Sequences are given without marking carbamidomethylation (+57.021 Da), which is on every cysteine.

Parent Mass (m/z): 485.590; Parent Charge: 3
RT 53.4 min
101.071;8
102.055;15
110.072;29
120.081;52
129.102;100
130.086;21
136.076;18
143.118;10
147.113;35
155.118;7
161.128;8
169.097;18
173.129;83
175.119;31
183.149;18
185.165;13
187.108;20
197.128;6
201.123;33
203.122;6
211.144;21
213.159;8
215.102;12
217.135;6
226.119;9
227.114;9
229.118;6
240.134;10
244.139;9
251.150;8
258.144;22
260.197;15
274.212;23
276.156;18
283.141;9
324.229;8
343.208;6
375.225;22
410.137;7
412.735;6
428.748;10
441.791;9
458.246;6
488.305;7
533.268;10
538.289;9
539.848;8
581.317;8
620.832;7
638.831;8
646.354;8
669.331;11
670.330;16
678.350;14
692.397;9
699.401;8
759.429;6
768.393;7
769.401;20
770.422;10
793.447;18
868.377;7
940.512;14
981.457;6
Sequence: VDGDKFTGFIVEK, probability 0.99
Modifications: none
Calculated monoisotopic mass: 1453.7453 Da
Share of listed intensity explained: 40%
Backbone bonds with an ion: 9 of 12
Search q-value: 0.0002
Protein match: Acyl-CoA dehydrogenase (MXAN_5616, Q1D0R8)
Location: 204-216
Protein's organism: Myxococcus xanthus
Neutral mass: 1453.748 Da
Marked peaks: 129.102 y1-H2O+ | 120.081 imm. F | 147.113 y1+ | 258.144 y2-H2O+ | 375.225 y3+ | 130.086 y1-NH3+ | 187.108 a2+ | 793.447 y7+ | 276.156 y2+ | 102.055 imm. E | 940.512 y8+ | 678.350 y12++ | 215.102 b2+ | 669.331 y12-H2O++ | 692.397 y6+ | 488.305 y4+ | 620.832 y11++

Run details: Organism(s): Myxococcus xanthus DK 1622. Sample details: strain: DK1622 derivative. For digestion, trypsin was used. Spectrometer: Q Exactive.